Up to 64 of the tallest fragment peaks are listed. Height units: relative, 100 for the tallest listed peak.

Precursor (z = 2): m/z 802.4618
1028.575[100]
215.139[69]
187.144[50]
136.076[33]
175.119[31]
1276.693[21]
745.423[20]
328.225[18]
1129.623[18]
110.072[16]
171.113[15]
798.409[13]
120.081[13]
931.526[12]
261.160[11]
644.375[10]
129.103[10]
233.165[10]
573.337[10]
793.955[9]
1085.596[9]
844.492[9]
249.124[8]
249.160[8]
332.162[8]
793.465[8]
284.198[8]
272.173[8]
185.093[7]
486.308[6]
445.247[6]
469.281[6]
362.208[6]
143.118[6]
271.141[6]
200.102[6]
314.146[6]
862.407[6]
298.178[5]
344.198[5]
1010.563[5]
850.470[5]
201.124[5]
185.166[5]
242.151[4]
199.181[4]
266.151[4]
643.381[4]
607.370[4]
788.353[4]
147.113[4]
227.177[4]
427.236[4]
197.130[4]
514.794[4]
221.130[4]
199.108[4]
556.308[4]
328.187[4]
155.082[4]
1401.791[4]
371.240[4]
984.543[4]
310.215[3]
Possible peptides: {"TLIFTPSVTASPTIR": "fairly confident, 90%"}
Elemental formula: C73H122N18O22; Monoisotopic mass: 1602.8981 Da; Matched intensity: 72%; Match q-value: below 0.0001; Organism: Neurospora crassa; Measured neutral mass: 1602.909 Da; Order taken from the database: T1-L2, P12-I14
Labelled peaks:
* 1028.575 = y10
* 215.139 = b2
* 187.144 = a2
* 175.119 = y1
* 1276.693 = y12
* 745.423 = y7
* 328.225 = b3
* 1129.623 = y11
* 171.113 = int(TP-CO)
* 120.081 = immonium F
* 931.526 = y9
* 261.160 = int(IF)
* 644.375 = y6
* 233.165 = int(IF-CO)
* 573.337 = y5
* 793.955 = parent-NH3²⁺
* 844.492 = y8
* 249.124 = int(FT)
* 793.465 = parent-H2O²⁺
* 185.093 = int(PS)
* 486.308 = y4
* 469.281 = y4-NH3
* 362.208 = int(IFT)
* 344.198 = int(IFT-H2O)
* 1010.563 = y10-H2O
* 201.124 = int(VT)
* 199.181 = int(LI-CO)
* 227.177 = int(LI)
* 197.130 = b2-H2O
* 514.794 = y10²⁺
* 221.130 = int(FT-CO)
* 199.108 = int(TP)
* 556.308 = y5-NH3
* 371.240 = y3-H2O
* 310.215 = b3-H2O

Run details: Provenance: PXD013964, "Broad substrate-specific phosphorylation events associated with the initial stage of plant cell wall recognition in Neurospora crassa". Sample source (organism): Neurospora crassa. Recorded for this sample: strain: FGSC 2489; genotype: wild type; medium: Vogel's salts, pre-grown on 2% sucrose; treatment: D-galacturonic acid + L-rhamnose; dose: 1 mM each; time: 2 minute. Digestion protease: trypsin. Instrument of acquisition: Q Exactive.